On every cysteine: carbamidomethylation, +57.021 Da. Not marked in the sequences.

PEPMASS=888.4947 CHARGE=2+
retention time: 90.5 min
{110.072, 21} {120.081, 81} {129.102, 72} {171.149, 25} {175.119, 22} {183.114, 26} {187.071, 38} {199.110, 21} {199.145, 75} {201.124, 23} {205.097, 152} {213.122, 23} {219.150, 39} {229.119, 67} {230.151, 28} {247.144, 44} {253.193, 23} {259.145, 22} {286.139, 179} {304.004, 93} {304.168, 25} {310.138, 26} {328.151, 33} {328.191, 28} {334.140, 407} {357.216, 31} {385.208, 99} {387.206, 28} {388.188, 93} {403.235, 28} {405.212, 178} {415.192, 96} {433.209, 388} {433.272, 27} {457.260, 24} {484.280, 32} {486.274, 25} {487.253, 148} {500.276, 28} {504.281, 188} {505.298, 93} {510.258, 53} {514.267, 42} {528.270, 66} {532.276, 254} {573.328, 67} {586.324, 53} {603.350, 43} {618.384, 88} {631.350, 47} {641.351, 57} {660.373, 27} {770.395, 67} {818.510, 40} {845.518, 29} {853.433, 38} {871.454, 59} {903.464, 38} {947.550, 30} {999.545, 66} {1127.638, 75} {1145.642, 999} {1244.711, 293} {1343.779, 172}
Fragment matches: {"505.30": "y4+", "618.38": "y5+ +I", "818.51": "y7+ +SI", "947.55": "y8+ +E", "1145.64": "y10+ +PT", "573.33": "y10++", "1244.71": "y11+ +V", "1343.78": "y12+ +V", "205.10": "b2+ +FG", "334.14": "b3+ +E", "433.21": "b4+ +V", "532.28": "b5+ +V", "631.35": "b6+ +V", "129.10": "y1-H2O+", "1127.64": "y10-H2O+", "415.19": "b4-H2O+", "514.27": "b5-H2O+", "405.21": "a4+", "504.28": "a5+", "603.35": "a6+", "171.15": "internal VV-CO", "183.11": "internal SI-H2O", "187.07": "internal GE", "199.11": "internal PT", "199.15": "internal VV", "201.12": "internal SI", "229.12": "internal EV", "230.15": "internal TK", "286.14": "internal GEV", "310.14": "internal PTE-H2O", "328.15": "internal PTE", "385.21": "internal GEVV", "528.27": "internal PTESI", "641.35": "internal PTESII", "120.08": "immonium F"}
Possible identities:
#1 FGEVVVPTESIIETKK (99%)
PTMs: none; Theoretical neutral mass: 1774.9717 Da; Error: +1.8 ppm; Backbone bonds with an ion: 9 of 15; Order not fixed by the main ion series: F1-G2, P7-T8, S10-I11, E13-K16

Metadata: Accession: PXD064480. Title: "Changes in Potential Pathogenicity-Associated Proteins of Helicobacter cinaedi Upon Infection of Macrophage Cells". Source organism: Helicobacter cinaedi CCUG 18818 = ATCC BAA-847. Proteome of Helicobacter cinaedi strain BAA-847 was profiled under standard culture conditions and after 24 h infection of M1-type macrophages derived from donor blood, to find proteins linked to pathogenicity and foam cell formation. Conditions of this sample: strain: ATCC BAA-847. Protein cleavage by trypsin. Measured on Q Exactive HF.